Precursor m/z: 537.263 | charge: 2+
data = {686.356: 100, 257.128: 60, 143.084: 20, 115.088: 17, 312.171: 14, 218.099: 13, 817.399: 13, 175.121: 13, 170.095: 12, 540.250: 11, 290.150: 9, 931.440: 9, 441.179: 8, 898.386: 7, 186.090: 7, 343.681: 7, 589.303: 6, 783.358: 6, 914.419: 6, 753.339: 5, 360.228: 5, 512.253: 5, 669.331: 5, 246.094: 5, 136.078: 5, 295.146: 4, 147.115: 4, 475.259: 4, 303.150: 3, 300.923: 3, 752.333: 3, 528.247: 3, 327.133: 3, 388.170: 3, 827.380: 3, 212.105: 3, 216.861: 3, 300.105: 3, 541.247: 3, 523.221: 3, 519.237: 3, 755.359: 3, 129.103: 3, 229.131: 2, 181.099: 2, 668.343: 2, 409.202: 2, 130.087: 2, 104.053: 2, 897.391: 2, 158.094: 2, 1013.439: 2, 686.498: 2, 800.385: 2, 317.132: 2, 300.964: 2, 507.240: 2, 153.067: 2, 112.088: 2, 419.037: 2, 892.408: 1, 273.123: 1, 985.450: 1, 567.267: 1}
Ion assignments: y1+ at 147.115, y3+ at 360.228, y4+ at 475.259, y5+ at 589.303, y6+ at 686.356, y6++ at 343.681, y7+ at 817.399, y7++ at 409.202, y8+ at 931.440, b2+ at 143.084, b3+ at 257.128, b4+ at 388.170, y1-H2O+ at 129.103, y1-NH3+ at 130.087, y6-H2O+ at 668.343, y6-NH3+ at 669.331, y8-NH3+ at 914.419, y9-NH3+ at 985.450, a2+ at 115.088, a3+ at 229.131, internal AN-CO at 158.094, internal AN at 186.090, internal PN at 212.105, internal NM-CO at 218.099, internal NM at 246.094, internal ANM at 317.132, internal PND at 327.133, internal PNDN at 441.179, internal PNDNV at 540.250, immonium M at 104.053
Rank 1: AANMPNDNVK (prob. 99%)
Modified residues: none; Theoretical neutral mass: 1072.4971 Da; Share of listed intensity explained: 71%; Cleavages seen: 7 of 9; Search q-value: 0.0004

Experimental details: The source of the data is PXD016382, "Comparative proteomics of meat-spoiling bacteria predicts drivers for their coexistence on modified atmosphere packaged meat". Cleavage enzyme: trypsin. Precursors were fragmented using HCD; instrument: Q Exactive HF-X.